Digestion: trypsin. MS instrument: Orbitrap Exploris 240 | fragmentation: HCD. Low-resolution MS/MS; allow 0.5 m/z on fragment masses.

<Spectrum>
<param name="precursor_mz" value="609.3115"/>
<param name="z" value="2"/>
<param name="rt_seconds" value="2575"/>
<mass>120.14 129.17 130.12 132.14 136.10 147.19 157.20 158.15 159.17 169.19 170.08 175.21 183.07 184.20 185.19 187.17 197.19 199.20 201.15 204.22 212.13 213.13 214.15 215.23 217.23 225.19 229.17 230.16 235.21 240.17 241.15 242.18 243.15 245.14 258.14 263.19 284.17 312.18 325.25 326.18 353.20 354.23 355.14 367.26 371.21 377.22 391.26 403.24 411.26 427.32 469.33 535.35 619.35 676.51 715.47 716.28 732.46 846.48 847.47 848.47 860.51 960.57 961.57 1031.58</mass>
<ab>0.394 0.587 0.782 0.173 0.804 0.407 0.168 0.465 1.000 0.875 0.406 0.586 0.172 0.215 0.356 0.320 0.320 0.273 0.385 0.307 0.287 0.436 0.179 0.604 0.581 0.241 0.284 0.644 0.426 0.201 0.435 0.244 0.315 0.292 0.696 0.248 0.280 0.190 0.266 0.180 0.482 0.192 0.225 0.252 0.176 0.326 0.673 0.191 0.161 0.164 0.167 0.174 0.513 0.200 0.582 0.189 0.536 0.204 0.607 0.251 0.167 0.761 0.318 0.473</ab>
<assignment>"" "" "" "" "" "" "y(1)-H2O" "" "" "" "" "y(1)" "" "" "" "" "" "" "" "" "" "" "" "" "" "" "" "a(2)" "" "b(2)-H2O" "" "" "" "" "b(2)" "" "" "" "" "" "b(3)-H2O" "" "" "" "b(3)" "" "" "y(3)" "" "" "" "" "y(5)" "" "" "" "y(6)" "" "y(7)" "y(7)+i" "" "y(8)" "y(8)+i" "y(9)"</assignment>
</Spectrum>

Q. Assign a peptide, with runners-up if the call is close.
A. WALDISELDR
Confidence: 0.99

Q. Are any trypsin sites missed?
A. Missed sites: 0.